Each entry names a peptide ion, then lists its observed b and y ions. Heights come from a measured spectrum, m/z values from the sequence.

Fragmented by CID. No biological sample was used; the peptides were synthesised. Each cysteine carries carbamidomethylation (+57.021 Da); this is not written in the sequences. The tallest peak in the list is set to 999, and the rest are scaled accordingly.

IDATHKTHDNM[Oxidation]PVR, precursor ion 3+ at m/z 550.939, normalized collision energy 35
175.1190 81 y1
186.1237 6 y3^2+
229.1183 229 b2
269.6346 2 b5^2+
274.1874 25 y2
300.1554 140 b3
316.6629 19 y5^2+
371.2401 169 y3
384.2060 30 b7^2+
401.2031 61 b4
442.7058 167 y7^2+
452.7354 314 b8^2+
493.2296 399 y8^2+
510.2489 530 b9^2+
518.2755 217 y4
567.2703 58 b10^2+
625.8066 999 y10^2+
632.3185 541 y5
640.7880 166 b11^2+
666.3569 179 b6
676.3304 525 y11^2+
711.8489 997 y12^2+
738.8486 195 b13^2+
747.3454 361 y6
767.4046 63 b7
769.3624 708 y13^2+
884.4043 38 y7
904.4636 23 b8
985.4520 69 y8
1019.4905 6 b9
1113.5470 29 y9
1133.5334 2 b10
1476.6899 5 b13

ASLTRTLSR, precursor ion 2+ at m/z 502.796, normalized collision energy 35
159.0764 63 b2
175.1190 468 y1
262.1510 198 y2
265.1583 1 b5^2+
272.1605 29 b3
315.6821 15 b6^2+
316.6956 48 y5^2+
367.2194 98 y6^2+
372.2242 20 b7^2+
373.2082 98 b4
375.2350 212 y3
415.7402 130 b8^2+
423.7614 219 y7^2+
467.2774 105 y8^2+
476.2827 924 y4
529.3093 256 b5
630.3569 108 b6
632.3839 32 y5
733.4315 36 y6
743.4410 455 b7
830.4730 999 b8
846.5156 11 y7
933.5476 1 y8

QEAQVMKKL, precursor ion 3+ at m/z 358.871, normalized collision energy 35
132.1019 25 y1
258.1085 16 b2
260.1698 83 y4^2+
260.1969 83 y2
309.7040 440 y5^2+
329.1456 27 b3
373.7333 265 y6^2+
388.2918 57 y3
408.2076 16 b7^2+
409.2519 459 y7^2+
457.2041 10 b4
472.2551 999 b8^2+
473.7731 65 y8^2+
519.3323 83 y4
556.2725 3 b5
618.4008 25 y5
687.3130 1 b6
746.4593 1 y6
815.4080 1 b7
817.4964 1 y7

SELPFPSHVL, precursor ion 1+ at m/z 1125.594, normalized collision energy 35
368.2292 36 y3
427.2187 4 b4
455.2613 7 y4
552.3140 553 y5
574.2871 11 b5
671.3399 8 b6
699.3824 49 y6
758.3719 18 b7
796.4352 840 y7
895.4308 317 b8
909.5193 543 y8
994.4993 999 b9
1038.5619 11 y9

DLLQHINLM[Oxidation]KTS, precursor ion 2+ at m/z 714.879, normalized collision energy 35
207.0975 7 y2
229.1183 66 b2
335.1925 89 y3
342.2024 69 b3
355.1811 18 y6^2+
470.2609 77 b4
474.2691 30 b8^2+
480.2526 49 y8^2+
482.2279 113 y4
544.2819 63 y9^2+
547.7868 41 b9^2+
595.3120 118 y5
600.8239 150 y10^2+
607.3198 250 b5
611.8343 90 b10^2+
657.3659 316 y11^2+
662.3581 999 b11^2+
709.3549 1 y6
720.4039 124 b6
822.4390 135 y7
834.4468 198 b7
947.5309 322 b8
959.4979 281 y8
1087.5564 66 y9
1094.5663 460 b9
1200.6405 25 y10
1222.6613 98 b10
1313.7246 3 y11
1323.7090 1 b11

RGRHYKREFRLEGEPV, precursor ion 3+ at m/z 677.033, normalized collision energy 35
214.1299 18 b2
215.1390 223 y2
254.1486 17 b4^2+
335.6802 50 b5^2+
344.1816 24 y3
370.2310 76 b3
399.7277 123 b6^2+
400.2191 44 y7^2+
401.2031 19 y4
477.7783 999 b7^2+
507.2899 44 b4
538.2745 558 y9^2+
542.2996 245 b8^2+
616.3251 246 y10^2+
643.3297 213 y6
670.3532 58 b5
680.3726 20 y11^2+
750.4264 73 b11^2+
798.4482 140 b6
799.4308 91 y7
830.4337 677 y13^2+
843.4584 167 b13^2+
907.9797 117 b14^2+
908.4843 254 y14^2+
936.9950 424 y15^2+
946.4993 254 y8
1075.5419 240 y9
1083.5919 23 b8
1659.8601 11 y13

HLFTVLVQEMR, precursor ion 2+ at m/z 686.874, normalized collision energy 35
251.1503 444 b2
306.1594 121 y2
356.2130 22 b6^2+
388.2102 11 y6^2+
398.2187 100 b3
405.7473 20 b7^2+
435.2020 162 y3
488.2682 38 y8^2+
499.2664 82 b4
534.2979 71 b9^2+
561.8024 61 y9^2+
563.2606 307 y4
598.3348 216 b5
618.3445 51 y10^2+
662.3290 245 y5
711.4188 96 b6
775.4131 454 y6
810.4872 135 b7
874.4815 161 y7
938.5458 128 b8
975.5292 371 y8
1067.5884 89 b9
1122.5975 999 y9
1198.6289 79 b10
1235.6816 106 y10

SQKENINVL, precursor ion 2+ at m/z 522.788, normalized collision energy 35
216.0979 83 b2
231.1703 157 y2
237.1214 7 b4^2+
294.1428 4 b5^2+
344.1928 40 b3
345.2133 108 y3
350.6848 3 b6^2+
407.7063 154 b7^2+
457.2405 999 b8^2+
473.2354 49 b4
479.2718 46 y8^2+
572.3402 22 y5
587.2784 56 b5
700.3624 240 b6
701.3828 91 y6
814.4053 292 b7
829.4778 166 y7
913.4738 95 b8

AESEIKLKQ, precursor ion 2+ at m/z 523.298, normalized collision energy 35
147.0764 12 y1
201.0870 199 b2
275.1714 92 y2
288.1190 52 b3
315.2209 16 y5^2+
329.6740 12 b6^2+
379.7422 23 y6^2+
386.2160 8 b7^2+
388.2554 132 y3
417.1616 101 b4
423.2582 999 y7^2+
450.2635 102 b8^2+
487.7795 154 y8^2+
516.3504 231 y4
530.2457 68 b5
629.4344 255 y5
658.3406 55 b6
758.4771 115 y6
771.4247 280 b7
845.5091 427 y7
899.5197 557 b8